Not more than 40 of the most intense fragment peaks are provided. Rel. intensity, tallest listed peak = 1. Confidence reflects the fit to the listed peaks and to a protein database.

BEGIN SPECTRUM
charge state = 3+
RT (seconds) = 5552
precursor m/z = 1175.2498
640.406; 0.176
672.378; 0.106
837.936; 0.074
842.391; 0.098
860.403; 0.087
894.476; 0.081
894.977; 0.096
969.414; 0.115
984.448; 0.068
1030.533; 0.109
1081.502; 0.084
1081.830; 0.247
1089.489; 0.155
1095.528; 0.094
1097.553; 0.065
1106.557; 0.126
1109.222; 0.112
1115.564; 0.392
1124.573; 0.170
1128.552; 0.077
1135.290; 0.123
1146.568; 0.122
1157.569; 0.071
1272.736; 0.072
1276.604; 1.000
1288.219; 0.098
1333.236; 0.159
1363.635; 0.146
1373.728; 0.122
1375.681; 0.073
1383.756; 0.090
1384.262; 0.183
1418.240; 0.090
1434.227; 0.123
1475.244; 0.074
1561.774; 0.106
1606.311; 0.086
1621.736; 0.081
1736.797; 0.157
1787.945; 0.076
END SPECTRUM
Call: SQSVSSPSATTLTQSVLLGNTTSPPLNQSQAQMY
How sure: low
Could also be: none
Peak identities:
y11 1276.604
y16 1736.797
y12 1363.635
b12 1146.568
y8 969.414
b16 1561.774
b12-H2O 1128.552
b18 1787.945
b14 1375.681

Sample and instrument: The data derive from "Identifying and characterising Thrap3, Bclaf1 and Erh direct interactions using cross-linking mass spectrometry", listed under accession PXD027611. The sample was sourced from Mus musculus. Conditions of this sample: strain: mouse embryonic stem cells; material: nuclear extract; treatment: DSSO cross-linking; extract: anti-ARID1A immunoprecipitation, high-pH reversed-phase fractionated. Digestion protease: trypsin. Spectra were recorded on Orbitrap Fusion Lumos using CID fragmentation.